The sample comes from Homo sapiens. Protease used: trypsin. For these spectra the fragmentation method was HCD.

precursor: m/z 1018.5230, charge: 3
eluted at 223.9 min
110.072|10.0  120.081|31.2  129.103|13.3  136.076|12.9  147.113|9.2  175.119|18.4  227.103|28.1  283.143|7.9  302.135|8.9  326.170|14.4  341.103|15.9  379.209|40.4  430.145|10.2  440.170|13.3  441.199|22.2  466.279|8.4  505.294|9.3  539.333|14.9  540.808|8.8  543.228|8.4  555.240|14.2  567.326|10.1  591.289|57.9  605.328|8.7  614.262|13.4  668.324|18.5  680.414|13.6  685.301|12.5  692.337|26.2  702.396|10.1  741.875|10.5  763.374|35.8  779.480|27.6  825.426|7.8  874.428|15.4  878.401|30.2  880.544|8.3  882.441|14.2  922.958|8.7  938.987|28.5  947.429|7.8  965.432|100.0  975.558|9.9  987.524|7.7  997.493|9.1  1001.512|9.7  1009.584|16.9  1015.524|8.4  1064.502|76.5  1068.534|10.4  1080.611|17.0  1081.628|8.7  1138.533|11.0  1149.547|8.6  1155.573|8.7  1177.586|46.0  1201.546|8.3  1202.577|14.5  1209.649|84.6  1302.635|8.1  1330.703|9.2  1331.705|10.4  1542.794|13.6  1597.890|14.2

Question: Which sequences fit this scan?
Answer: PLRAEIVTEAEPEVDNLLVSDATPDGFR
Posterior probability: 99%

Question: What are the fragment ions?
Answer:
mz,ion
965.43,y9
1209.65,b11
1064.50,y10
591.29,y5
1177.59,y11
379.21,y3
763.37,y7
120.08,imm F
878.40,y8
938.99,b17 2+
227.10,int EP
779.48,b7
692.34,y6
441.20,int PEVD
668.32,int PEVDNL
175.12,y1
1080.61,b10
874.43,y16 2+
539.33,a5
326.17,int PEV
882.44,b16 2+
555.24,int PEVDN
680.41,b6
567.33,b5
302.14,int TEA
540.81,b10 2+
605.33,b11 2+
922.96,y17 2+
947.43,y9-H2O
825.43,b15 2+

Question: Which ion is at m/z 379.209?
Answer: The ion y3 accounts for m/z 379.209: the last 3 residues (GFR), charge 1+.

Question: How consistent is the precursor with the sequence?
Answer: That is an error of +3.9 ppm, since the calculated m/z is 1018.5190.